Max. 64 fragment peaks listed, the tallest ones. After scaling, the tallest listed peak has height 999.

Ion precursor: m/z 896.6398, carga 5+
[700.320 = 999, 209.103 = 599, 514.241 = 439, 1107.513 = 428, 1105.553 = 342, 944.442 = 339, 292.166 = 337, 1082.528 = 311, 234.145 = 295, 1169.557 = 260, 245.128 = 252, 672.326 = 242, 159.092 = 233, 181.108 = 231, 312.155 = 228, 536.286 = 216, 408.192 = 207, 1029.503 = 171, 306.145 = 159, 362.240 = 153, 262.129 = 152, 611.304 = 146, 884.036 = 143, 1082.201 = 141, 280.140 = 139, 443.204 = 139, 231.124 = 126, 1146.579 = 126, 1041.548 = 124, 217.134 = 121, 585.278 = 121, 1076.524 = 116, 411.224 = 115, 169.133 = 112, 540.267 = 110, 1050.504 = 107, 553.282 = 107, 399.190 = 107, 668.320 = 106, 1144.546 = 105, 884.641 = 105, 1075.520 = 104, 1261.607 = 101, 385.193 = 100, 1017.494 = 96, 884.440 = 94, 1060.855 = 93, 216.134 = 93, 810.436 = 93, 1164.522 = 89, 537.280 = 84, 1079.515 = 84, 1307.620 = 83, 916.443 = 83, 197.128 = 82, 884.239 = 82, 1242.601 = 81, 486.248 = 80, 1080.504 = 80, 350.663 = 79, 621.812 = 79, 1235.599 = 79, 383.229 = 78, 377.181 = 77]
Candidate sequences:
1) HAAYAWPFYKPVDVEALGLHDYC(+57.02)DIIKHPM(+15.99)DM(+15.99)STIKSK (high, 90%)
Modified residues: carbamidomethylation on C23, oxidation on M30 and oxidation on M32; Chemical formula: C204H304N50O58S3; Precursor error: +2.0 ppm; Intensity explained: 78%; Protein: Bromodomain-containing protein 4 (BRD4, O60885); Protein positions: 369-406; Taxon: Homo sapiens; Order taken from the database: H1-A2, P11-H28, P29-D31, M32-I35, S37-K38
Labelled peaks:
  159.092 Imm-W
  169.133 int. PV-CO
  181.108 a_2
  197.128 int. PV
  209.103 b_2
  216.134 y_2-H2O
  217.134 int. PF-CO
  234.145 y_2
  245.128 int. PF
  262.129 b_3-H2O
  280.140 b_3
  292.166 int. YK
  306.145 int. AAY
  312.155 int. PVD
  350.663 b_6++
  362.240 y_3
  377.181 int. AAYA
  399.190 b_7++
  408.192 int. PFY
  411.224 int. PVDV
  443.204 b_4
  486.248 a_5
  514.241 b_5
  536.286 int. PFYK
  540.267 int. PVDVE
  553.282 y_10-CH4SO++
  585.278 y_10++
  611.304 int. PVDVEA
  672.326 a_6
  700.320 b_6
  810.436 y_7
  916.443 a_8
  944.442 b_8
  1079.515 a_9
  1082.201 y_28+++
  1082.528 y_28+++ iso1
  1105.553 y_10-CH4SO
  1107.513 b_9
  1169.557 y_10
  1235.599 b_10

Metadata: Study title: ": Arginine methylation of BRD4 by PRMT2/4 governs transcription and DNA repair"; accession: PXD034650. The biological source of the sample is Homo sapiens. Recorded for this sample: strain: HEK293T; material: Myc-BRD4 immunoprecipitate gel band; genotype: overexpression of Myc-BRD4. Protease: trypsin. Recorded with HCD fragmentation (instrument: Orbitrap Fusion Lumos).